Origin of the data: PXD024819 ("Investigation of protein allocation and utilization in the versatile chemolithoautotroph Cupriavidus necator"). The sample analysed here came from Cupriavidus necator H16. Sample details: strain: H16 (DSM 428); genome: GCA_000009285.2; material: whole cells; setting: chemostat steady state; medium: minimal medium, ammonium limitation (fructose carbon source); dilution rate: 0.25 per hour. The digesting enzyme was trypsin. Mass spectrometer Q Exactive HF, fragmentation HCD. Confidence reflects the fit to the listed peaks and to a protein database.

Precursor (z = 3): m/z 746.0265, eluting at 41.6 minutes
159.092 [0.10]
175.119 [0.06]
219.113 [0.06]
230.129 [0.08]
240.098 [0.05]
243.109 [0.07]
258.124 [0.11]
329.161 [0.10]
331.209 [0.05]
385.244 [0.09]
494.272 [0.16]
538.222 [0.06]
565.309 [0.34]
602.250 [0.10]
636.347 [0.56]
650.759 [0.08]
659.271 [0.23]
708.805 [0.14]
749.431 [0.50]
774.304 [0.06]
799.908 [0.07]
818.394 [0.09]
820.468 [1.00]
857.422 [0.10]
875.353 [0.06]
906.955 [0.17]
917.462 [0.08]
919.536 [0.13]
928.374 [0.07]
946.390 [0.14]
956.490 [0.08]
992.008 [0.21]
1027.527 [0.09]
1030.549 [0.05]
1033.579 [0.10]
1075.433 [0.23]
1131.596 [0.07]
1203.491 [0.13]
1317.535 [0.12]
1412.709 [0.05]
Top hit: FASTHN(deam)DTAEQNVALAAYVGR
Posterior probability: 0.90
Also possible: none
Modified residues: deamidation on N6 | Theoretical neutral mass: 2235.0556 Da | Intensity explained: 70% | Cleavages seen: 14 of 20 | From protein: Chaperone protein HtpG (htpG, Q0K8D7) | Residues: 411-431 | Species: Cupriavidus necator | Residues whose order the peaks leave open: F1-A2, S3-D7, V19-G20
Peak labels: 175.119 y1 | 331.209 y3 | 494.272 y4 | 565.309 y5 | 636.347 y6 | 749.431 y7 | 820.468 y8 | 919.536 y9 | 1033.579 y10 | 219.113 b2 | 774.304 b7 | 875.353 b8 | 946.390 b9 | 1075.433 b10 | 538.222 b10++ | 1203.491 b11 | 602.250 b11++ | 1317.535 b12 | 708.805 b13++ | 928.374 b9-H2O | 650.759 b12-NH3++ | 243.109 internal QN